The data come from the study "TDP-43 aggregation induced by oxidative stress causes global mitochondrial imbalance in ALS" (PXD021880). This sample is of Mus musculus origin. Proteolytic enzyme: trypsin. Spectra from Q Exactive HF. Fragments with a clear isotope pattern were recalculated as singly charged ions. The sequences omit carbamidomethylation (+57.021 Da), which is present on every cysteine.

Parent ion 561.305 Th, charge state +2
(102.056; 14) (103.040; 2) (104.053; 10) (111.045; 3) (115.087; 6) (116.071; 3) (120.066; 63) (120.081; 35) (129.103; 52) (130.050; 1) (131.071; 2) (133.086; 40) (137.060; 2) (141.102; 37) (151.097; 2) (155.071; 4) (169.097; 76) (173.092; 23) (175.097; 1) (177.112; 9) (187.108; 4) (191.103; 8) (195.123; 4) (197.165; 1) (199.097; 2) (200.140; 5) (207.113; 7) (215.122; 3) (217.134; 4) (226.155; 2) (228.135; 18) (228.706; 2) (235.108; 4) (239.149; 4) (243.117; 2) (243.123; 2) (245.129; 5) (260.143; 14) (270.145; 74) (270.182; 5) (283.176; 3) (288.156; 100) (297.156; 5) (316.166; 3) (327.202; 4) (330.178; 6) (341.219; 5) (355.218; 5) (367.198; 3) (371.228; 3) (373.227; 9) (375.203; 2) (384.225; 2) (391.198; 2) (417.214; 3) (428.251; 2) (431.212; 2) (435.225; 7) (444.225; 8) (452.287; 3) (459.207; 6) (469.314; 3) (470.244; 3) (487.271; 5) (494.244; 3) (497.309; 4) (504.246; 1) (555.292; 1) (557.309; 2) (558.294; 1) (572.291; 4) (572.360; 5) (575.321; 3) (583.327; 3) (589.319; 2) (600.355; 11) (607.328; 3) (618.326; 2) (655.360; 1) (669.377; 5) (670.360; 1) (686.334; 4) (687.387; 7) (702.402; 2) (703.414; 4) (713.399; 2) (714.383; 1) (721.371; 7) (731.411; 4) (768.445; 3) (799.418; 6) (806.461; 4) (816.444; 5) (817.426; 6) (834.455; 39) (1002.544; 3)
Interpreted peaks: 120.066 y1 +T | 191.103 y2 +A | 288.156 y3 +P | 435.225 y4 +F | 260.143 b2 +MK | 373.227 b3 +L | 487.271 b4 +N | 600.355 b5 +I | 687.387 b6 +S | 834.455 b7 +F | 1002.544 b9 +PA | 102.056 y1-H2O | 173.092 y2-H2O | 270.145 y3-H2O | 417.214 y4-H2O | 504.246 y5-H2O | 243.117 b2-NH3 | 355.218 b3-H2O | 470.244 b4-NH3 | 583.327 b5-NH3 | 669.377 b6-H2O | 670.360 b6-NH3 | 816.444 b7-H2O | 817.426 b7-NH3 | 572.360 a5 | 806.461 a7 | 141.102 int(PA-CO) | 169.097 int(PA) | 200.140 int(LN-CO) | 207.113 int(SF-CO) | 217.134 int(FP-CO) | 228.135 int(LN) | 235.108 int(SF) | 245.129 int(FP) | 316.166 int(FPA) | 341.219 int(LNI) | 428.251 int(LNIS) | 469.314 int(KLNI) | 104.053 imm(M) | 120.081 imm(F)
Best candidate: MKLNISFPAT
Certainty: 0.99
Formula: C51H84N12O14S | Intensity explained: 71% | Bond coverage: 8 of 9 | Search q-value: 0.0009 | Specificity: one end was not made by the enzyme | Order taken from the database: M1-K2